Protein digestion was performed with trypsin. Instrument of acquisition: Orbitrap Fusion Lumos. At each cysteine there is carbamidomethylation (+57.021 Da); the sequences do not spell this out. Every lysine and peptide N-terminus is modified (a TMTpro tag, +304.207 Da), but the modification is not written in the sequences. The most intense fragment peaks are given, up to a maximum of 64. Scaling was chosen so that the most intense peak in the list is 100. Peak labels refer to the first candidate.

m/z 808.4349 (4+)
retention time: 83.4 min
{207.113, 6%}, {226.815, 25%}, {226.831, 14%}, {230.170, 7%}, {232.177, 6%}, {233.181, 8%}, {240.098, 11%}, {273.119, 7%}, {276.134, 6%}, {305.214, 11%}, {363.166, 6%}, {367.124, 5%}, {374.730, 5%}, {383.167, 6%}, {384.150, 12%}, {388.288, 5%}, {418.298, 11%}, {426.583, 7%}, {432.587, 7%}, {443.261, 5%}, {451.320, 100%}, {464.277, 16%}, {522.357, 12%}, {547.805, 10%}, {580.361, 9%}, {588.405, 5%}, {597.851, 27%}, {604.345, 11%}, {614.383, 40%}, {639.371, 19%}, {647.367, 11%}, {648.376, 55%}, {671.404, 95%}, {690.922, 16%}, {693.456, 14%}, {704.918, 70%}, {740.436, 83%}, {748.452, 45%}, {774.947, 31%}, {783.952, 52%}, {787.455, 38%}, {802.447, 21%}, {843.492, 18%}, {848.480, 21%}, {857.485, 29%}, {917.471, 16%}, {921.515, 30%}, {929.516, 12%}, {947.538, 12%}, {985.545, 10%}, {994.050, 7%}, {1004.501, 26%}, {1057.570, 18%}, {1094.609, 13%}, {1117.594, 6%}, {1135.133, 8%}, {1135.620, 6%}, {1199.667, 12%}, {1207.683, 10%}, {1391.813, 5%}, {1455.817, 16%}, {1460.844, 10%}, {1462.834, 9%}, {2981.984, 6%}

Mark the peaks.
y(1) +K	451.320
y(2) +Y	614.383
y(3) +G	671.404
b(3) +NLD	647.367
b(5)++ +DK	597.851
b(6)++ +T	648.376
b(7)++ +I	704.918
b(8)++ +A	740.436
b(9)++ +S	783.952
b(10)++ +F	857.485
b(11)++ +Q	921.515
b(12)++ +Q	985.545
b(6)-H2O++	639.371
b(7)-NH3	1391.813
b(8)-NH3	1462.834
b(9)-H2O++	774.947
b(10)-H2O++	848.480
int FQ	276.134
int SFQ	363.166
intact tag	305.214

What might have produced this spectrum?
NLDDKTIASFQQQLSDM(ox)GYK
P(correct): 99%
Competing matches: none

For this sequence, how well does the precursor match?
With a calculated m/z of 808.4350, the error comes to -0.2 ppm.

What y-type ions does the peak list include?
y1, y2 and y3.

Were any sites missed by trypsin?
Yes: after K5 (1 in all).